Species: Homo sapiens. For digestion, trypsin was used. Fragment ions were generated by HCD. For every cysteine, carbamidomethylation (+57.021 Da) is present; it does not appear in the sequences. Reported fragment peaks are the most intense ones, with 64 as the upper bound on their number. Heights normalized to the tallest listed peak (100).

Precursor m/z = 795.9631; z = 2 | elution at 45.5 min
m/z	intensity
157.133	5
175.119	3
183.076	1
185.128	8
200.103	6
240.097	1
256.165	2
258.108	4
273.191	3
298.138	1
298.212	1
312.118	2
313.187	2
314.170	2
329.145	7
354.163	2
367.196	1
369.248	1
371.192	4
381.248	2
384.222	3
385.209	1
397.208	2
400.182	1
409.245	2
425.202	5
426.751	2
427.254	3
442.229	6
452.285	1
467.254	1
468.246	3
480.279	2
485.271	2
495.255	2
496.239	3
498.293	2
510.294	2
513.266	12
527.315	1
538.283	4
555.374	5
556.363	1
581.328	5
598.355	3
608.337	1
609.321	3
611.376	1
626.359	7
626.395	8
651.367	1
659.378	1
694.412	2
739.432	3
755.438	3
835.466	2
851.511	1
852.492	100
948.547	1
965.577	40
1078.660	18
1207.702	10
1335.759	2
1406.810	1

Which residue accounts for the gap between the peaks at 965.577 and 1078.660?
Spacing 113.083 -> leucine or isoleucine (L/I), residue mass 113.084.

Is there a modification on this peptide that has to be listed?
Yes. Modification entry: deamidation on Q9.

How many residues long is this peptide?
Number of residues: 15.

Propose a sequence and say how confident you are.
- ALAQEILPQ(+0.98)APIAVR	99%

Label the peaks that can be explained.
* 852.49 = y8
* 965.58 = y9
* 1078.66 = y10
* 513.27 = b5
* 1207.70 = y11
* 185.13 = b2
* 626.40 = y6
* 329.15 = internal AQE
* 442.23 = internal LAQE
* 200.10 = internal AQ
* 157.13 = a2
* 258.11 = internal QE
* 371.19 = internal QEI
* 384.22 = b4
* 739.43 = b7
* 496.24 = b5-NH3
* 175.12 = y1
* 755.44 = y7
* 609.32 = b6-NH3
* 256.17 = b3
* 313.19 = internal LAQ
* 495.26 = b5-H2O
* 426.75 = y8++
* 485.27 = a5
* 1335.76 = y12
* 835.47 = y8-NH3
* 381.25 = internal PIAV
* 608.34 = b6-H2O
* 659.38 = y12-H2O++
* 948.55 = y9-NH3
* 367.20 = b4-NH3
* 1406.81 = y13
* 240.10 = internal QE-H2O
* 298.14 = internal PQ(+0.98)A

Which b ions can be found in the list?
b2, b3, b4, b5 and b7.

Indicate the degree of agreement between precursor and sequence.
Calculated m/z 795.9643 implies an error of -1.5 ppm.